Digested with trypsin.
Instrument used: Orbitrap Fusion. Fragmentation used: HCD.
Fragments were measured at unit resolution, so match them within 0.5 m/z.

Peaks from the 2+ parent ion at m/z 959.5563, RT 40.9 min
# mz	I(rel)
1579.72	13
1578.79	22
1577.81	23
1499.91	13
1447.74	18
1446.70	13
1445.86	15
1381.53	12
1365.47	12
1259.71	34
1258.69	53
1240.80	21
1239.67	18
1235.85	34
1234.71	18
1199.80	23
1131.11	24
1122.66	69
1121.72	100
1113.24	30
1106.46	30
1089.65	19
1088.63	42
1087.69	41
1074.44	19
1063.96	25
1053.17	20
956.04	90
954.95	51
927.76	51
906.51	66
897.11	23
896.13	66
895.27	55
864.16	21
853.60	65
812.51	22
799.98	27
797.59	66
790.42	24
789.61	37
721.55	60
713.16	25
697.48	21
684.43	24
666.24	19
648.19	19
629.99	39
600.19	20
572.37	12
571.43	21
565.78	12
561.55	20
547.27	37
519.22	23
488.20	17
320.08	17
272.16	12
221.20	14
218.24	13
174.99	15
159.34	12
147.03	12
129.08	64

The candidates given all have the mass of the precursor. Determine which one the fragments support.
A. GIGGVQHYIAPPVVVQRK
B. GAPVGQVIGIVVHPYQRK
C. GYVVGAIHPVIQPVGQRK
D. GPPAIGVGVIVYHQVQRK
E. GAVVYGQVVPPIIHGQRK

The answer is C, GYVVGAIHPVIQPVGQRK.

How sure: 99%
Annotated peaks: y1-H2O = 129.08, y1 = 147.03, b2 = 221.20, b3 = 320.08, y4 = 488.20, a6 = 519.22, b6 = 547.27, y10++ = 561.55, y11++ = 629.99, y6-H2O or b13++ = 666.24, y6 = 684.43, b8 = 797.59, y7 = 812.51, b11-H2O = 1088.63, b11-H2O isotope = 1089.65, b11 = 1106.46, y10 = 1121.72, y10 isotope = 1122.66, b12 = 1234.71, y11 = 1258.69, y11 isotope = 1259.71, y14 = 1499.91